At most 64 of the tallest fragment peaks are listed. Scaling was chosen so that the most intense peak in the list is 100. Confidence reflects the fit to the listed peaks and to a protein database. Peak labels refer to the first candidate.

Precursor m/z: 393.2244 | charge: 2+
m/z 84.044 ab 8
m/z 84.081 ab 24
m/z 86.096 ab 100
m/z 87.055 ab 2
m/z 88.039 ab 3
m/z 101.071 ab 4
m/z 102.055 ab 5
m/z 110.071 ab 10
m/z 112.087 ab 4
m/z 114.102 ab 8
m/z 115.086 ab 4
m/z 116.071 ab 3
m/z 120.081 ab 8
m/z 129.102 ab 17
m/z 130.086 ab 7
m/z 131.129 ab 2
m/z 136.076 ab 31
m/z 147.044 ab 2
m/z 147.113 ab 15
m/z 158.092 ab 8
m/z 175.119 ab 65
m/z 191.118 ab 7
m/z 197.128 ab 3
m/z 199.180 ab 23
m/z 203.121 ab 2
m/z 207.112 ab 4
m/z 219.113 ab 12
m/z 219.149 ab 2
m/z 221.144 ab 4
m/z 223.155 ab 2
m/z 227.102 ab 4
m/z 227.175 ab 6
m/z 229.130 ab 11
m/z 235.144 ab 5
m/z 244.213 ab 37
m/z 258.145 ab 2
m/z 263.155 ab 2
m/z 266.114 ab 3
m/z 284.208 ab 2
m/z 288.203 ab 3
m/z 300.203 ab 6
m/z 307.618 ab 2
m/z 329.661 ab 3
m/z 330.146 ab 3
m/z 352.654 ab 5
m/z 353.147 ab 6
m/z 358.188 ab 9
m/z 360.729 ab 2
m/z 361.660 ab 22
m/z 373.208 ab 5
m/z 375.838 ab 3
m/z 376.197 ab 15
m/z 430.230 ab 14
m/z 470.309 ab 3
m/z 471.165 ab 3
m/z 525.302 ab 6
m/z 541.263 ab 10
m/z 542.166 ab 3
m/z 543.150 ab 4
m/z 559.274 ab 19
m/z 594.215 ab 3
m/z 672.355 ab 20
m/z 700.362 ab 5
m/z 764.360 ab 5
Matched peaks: 147.113 y1 +K, 373.208 y3 +PE, 430.230 y4 +G, 559.274 y5 +E, 672.355 y6 +L, 227.175 b2 +IL, 129.102 y1-H2O, 130.086 y1-NH3, 258.145 y2-H2O, 541.263 y5-H2O, 199.180 a2, 84.044 E-H2O immonium, 84.081 K-NH3 immonium, 86.096 L/I immonium, 102.055 E immonium
ID: ILEGPEK - secure
Elemental formula: C35H60N8O12 | Mass error: +1.5 ppm | Share of listed intensity explained: 43% | Cleavages seen: 5 of 6 | Protein match: dihydropyrimidine dehydrogenase (NADP(+)) (EHI_012980, C4LX69) | Position in protein: 814-820 | Taxon: Entamoeba histolytica | Order taken from the database: P5-E6

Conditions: Sample from Entamoeba histolytica HM-1:IMSS. Conditions of this sample: strain: HM-1:IMSS; material: trophozoites; genotype: empty vector (pEhEx-HA mock); treatment: DSP crosslinking; medium: BIS medium; extract: anti-HA co-immunoprecipitation eluate. Digestion protease: trypsin. The instrument in this experiment was Orbitrap Fusion Lumos.